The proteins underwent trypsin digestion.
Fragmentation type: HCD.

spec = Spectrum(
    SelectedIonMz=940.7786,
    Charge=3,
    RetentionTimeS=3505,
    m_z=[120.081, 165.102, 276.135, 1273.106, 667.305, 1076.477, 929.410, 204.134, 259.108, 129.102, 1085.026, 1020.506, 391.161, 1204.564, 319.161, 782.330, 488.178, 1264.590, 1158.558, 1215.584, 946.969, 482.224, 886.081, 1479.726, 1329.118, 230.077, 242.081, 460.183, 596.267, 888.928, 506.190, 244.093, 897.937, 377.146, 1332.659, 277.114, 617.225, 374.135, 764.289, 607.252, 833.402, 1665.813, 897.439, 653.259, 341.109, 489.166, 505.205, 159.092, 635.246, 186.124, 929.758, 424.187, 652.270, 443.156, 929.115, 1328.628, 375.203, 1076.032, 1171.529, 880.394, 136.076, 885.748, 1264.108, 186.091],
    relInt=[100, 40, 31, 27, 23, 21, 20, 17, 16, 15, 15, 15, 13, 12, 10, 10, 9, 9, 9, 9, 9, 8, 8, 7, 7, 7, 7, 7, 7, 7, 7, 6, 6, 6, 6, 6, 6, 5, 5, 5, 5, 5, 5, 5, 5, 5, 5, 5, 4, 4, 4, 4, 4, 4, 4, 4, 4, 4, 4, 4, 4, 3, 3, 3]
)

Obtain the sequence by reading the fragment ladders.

Precursor m/z = 940.7786, charge = 3+, neutral mass = 2819.314 Da.

y ions, from the C-terminus, starting at water plus a proton (19.018):
y2 204.134: +185.116 = a gap that fits G + K (order open)
y3 319.161: +115.027 = D
y4 482.224: +163.063 = Y
y5 596.267: +114.043 = N
y6 667.305: +71.038 = A
y7 782.330: +115.025 = D
y9 1076.477: +294.147 = tentatively F + F
y10 1204.564: +128.087 = K
y11 1332.659: +128.095 = K
y12 1479.726: +147.067 = F
y13 1665.813: +186.087 = W
MH+ exceeds the last y ion by 1154.51, corresponding to a gap (residues unknown)

Here is the b series, read from the N-terminus and starting from a proton (1.007):
b2 276.135: +275.128 = a gap that fits F + Q, or K + M(+15.99) (order open)
b3 391.161: +115.026 = D
b4 505.205: +114.044 = N
b5 652.270: +147.065 = F

Given the precursor mass, the b ion at 652.270 and the y ion at 1665.813 break bonds that are 503.25 apart: a gap (residues unknown)

Putting the steps together: [gap 275.128]DNF[gap 503.25]WFKK[gap 294.147]DANYD[gap 185.116]. This is not a full sequence.

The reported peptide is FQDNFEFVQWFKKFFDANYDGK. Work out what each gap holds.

- FQ: calculated 275.127, observed 275.128
- EFVQ: calculated 503.238, observed 503.25
- FF: calculated 294.137, observed 294.147
- GK: calculated 185.116, observed 185.116
The peptide's calculated mass is 2819.302 Da.

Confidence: almost certain
Assigned peaks: 204.13 [y2] | 319.16 [y3] | 482.22 [y4] | 596.27 [y5] | 667.31 [y6] | 782.33 [y7] | 1076.48 [y9] | 1204.56 [y10] | 1332.66 [y11] | 1479.73 [y12] | 1665.81 [y13] | 833.40 [y13²⁺] | 897.44 [y14²⁺] | 946.97 [y15²⁺] | 1020.51 [y16²⁺] | 1085.03 [y17²⁺] | 1158.56 [y18²⁺] | 1215.58 [y19²⁺] | 1273.11 [y20²⁺] | 276.14 [b2] | 391.16 [b3] | 505.21 [b4] | 652.27 [b5] | 129.10 [y1-H2O] | 186.12 [y2-H2O] | 888.93 [y14-NH3²⁺] | 1264.59 [y20-NH3²⁺] | 259.11 [b2-NH3] | 374.14 [b3-NH3] | 488.18 [b4-NH3] | 635.25 [b5-NH3] | 764.29 [b6-NH3] | 230.08 [int DN] | 244.09 [int QD] | 375.20 [int FVQ] | 377.15 [int DNF] | 424.19 [int FEF] | 506.19 [int DNFE] | 120.08 [F immonium] | 136.08 [Y immonium] | 159.09 [W immonium] | 897.94 [y14²⁺ iso1]